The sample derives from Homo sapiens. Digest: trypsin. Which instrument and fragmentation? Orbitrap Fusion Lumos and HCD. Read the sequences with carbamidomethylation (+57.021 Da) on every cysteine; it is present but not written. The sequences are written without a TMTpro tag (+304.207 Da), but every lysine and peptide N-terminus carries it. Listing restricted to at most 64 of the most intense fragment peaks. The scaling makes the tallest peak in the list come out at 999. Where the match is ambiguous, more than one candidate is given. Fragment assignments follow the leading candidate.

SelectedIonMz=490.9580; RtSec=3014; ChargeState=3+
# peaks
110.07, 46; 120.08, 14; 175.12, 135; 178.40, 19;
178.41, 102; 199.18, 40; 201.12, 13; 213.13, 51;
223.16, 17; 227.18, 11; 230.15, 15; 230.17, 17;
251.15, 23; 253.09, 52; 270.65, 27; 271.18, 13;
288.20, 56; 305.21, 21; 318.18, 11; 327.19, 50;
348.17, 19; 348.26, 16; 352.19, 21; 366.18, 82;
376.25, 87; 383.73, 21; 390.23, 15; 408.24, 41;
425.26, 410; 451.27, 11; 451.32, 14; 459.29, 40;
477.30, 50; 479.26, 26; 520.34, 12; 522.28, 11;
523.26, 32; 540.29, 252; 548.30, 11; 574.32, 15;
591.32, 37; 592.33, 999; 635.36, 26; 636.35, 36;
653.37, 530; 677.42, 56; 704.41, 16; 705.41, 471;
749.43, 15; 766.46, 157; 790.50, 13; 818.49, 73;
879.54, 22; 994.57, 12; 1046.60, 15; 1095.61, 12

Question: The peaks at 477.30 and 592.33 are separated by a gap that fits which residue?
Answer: The gap amounts to 115.03; the matching residue is aspartate (D) at residue mass 115.03.

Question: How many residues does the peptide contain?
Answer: A total of 10 residues.

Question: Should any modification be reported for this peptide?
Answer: The answer is no.

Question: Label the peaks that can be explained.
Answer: y1 = 175.12; y2 = 288.20; y3 = 425.26; y3++ = 213.13; y4 = 540.29; y4++ = 270.65; y5 = 653.37; y5++ = 327.19; y6 = 766.46; y6++ = 383.73; y7 = 879.54; y8 = 994.57; y9 = 1095.61; b1 = 376.25; b2 = 477.30; b3 = 592.33; b4 = 705.41; b5 = 818.49; b7 = 1046.60; y2-NH3 = 271.18; y3-NH3 = 408.24; y4-H2O = 522.28; y4-NH3 = 523.26; y5-H2O = 635.36; y5-NH3 = 636.35; y5-H2O++ = 318.18; y6-NH3 = 749.43; b2-H2O = 459.29; b3-H2O = 574.32; a1 = 348.26; a4 = 677.42; a5 = 790.50; int LI-CO = 199.18; int HI-CO = 223.16; int LI = 227.18; int HI = 251.15; int DH = 253.09; int LDH = 366.18; int ILDH = 479.26; immonium H = 110.07; intact tag = 305.21

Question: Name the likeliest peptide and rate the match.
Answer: ATDLILDHIR
P(correct): 0.99

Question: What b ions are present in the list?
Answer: b1, b2, b3, b4, b5 and b7.

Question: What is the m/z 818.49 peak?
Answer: m/z 818.49 is identified as b5, representing the first 5 residues (ATDLI), charge 1+.